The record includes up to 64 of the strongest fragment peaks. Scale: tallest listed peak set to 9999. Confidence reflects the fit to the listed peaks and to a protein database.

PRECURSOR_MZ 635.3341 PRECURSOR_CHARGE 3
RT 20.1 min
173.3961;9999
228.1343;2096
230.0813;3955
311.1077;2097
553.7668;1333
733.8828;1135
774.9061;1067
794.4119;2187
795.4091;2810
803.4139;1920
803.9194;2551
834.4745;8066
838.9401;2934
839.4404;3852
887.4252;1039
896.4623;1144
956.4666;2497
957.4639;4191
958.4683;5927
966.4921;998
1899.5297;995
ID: INAGGSTANNGIPPKTTYK - 60%
Neutral mass: 1902.980 Da
Fragment annotation: 834.4745 y7 | 839.4404 y17 2+ 13C | 838.9401 y17 2+ | 803.9194 y16 2+ 13C | 794.4119 y16-H2O 2+ | 228.1343 b2 | 803.4139 y16 2+ | 774.9061 y15 2+

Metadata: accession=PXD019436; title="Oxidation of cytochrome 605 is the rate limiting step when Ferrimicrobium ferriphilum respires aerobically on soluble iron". Origin (species): Ferrimicrobium acidiphilum DSM 19497. Recorded for this sample: run type: fraction series; strain: DSM 19497; material: cells; fraction: basic reverse phase fraction 06. Digestion of the proteins employed trypsin. Spectra were recorded on Orbitrap Fusion using HCD fragmentation.